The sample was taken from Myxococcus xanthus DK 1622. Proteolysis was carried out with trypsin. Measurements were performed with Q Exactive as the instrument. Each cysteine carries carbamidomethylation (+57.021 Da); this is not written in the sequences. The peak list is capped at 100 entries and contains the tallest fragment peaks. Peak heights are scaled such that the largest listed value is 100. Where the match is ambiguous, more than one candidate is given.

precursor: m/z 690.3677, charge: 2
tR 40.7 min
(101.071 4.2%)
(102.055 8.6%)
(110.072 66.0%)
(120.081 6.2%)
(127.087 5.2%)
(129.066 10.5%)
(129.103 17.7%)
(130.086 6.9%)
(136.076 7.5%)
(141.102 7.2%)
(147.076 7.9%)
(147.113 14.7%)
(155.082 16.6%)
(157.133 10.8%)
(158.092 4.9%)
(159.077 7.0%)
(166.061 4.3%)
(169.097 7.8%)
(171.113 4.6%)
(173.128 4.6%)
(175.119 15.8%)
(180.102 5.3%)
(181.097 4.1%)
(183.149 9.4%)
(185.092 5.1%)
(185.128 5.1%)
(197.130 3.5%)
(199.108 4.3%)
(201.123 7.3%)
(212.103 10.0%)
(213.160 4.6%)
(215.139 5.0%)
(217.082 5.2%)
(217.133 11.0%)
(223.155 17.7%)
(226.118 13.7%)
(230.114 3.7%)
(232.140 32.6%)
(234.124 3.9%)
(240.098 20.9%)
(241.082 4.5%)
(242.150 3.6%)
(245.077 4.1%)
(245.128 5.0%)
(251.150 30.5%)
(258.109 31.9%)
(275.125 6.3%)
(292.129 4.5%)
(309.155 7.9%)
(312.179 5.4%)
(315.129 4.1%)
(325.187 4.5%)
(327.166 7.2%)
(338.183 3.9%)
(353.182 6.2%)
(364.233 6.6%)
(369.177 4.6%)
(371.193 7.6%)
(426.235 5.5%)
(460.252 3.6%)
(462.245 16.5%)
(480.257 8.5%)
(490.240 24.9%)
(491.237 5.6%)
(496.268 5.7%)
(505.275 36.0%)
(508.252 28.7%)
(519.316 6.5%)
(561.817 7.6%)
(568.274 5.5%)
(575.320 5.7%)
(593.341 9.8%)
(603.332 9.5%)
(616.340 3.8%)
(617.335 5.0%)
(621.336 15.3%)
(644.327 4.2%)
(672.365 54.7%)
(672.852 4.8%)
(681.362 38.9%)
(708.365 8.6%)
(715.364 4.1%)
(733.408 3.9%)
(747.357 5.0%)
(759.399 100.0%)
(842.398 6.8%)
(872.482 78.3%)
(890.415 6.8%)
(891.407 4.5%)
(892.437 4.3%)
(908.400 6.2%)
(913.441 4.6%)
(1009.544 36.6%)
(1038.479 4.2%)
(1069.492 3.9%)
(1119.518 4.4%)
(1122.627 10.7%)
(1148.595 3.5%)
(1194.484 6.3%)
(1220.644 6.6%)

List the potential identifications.
EQLHLSPTLEGR (confident)

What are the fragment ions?
101.071 [imm Q]; 102.055 [a(1)]; 110.072 [imm H]; 158.092 [y(1)-NH3]; 171.113 [internal PT-CO]; 173.128 [internal LS-CO]; 175.119 [y(1)]; 181.097 [internal PT-H2O]; 185.092 [internal SP]; 197.130 [internal TL-H2O]; 199.108 [internal PT]; 201.123 [internal LS]; 215.139 [internal TL]; 223.155 [internal LH-CO]; 230.114 [a(2)]; 232.140 [y(2)]; 240.098 [b(2)-H2O]; 241.082 [b(2)-NH3]; 242.150 [internal QL]; 251.150 [internal LH]; 258.109 [b(2)]; 338.183 [internal HLS]; 353.182 [b(3)-H2O]; 364.233 [internal LHL]; 371.193 [b(3)]; 480.257 [a(4)]; 490.240 [b(4)-H2O]; 496.268 [y(9)-H2O 2+]; 505.275 [y(9) 2+]; 508.252 [b(4)]; 561.817 [y(10) 2+]; 575.320 [y(5)]; 593.341 [a(5)]; 617.335 [y(11)-NH3 2+]; 621.336 [b(5)]; 672.365 [y(6)]; 681.362 [prec-H2O 2+]; 708.365 [b(6)]; 759.399 [y(7)]; 872.482 [y(8)]; 1009.544 [y(9)]; 1122.627 [y(10)]; 1148.595 [b(10)]

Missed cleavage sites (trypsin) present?
Zero missed sites.

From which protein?
FHA domain-containing protein (MXAN_0883, Q1DDX9), residues 154 to 165.

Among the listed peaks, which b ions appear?
b2, b3, b4, b5, b6 and b10.